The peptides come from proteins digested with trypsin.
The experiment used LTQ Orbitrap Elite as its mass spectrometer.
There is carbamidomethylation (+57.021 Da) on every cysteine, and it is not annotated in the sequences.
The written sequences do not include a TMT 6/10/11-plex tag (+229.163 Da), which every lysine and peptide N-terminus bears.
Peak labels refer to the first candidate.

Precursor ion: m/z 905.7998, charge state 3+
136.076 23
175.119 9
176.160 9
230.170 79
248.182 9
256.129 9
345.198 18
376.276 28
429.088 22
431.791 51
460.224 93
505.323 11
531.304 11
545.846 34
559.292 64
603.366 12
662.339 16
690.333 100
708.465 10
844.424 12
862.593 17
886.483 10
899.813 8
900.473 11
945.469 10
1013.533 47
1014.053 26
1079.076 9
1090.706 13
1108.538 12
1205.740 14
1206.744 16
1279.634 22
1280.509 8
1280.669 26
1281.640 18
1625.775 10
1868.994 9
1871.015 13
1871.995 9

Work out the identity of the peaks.
376.276,y1
505.323,y2
862.593,y3
431.791,y3^2+
1090.706,y5
545.846,y5^2+
603.366,y6^2+
1871.995,y11
1013.533,y13^2+
345.198,b1
460.224,b2
559.292,b3
690.333,b4
945.469,b7
1108.538,b8
531.304,a3
662.339,a4
899.813,precursor-H2O^3+
256.129,PGT internal
136.076,immonium Y
230.170,intact tag

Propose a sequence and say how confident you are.
DDVMPGTYCEIDLDKEK
Confidence: firm, 99%
Other contenders: none in contention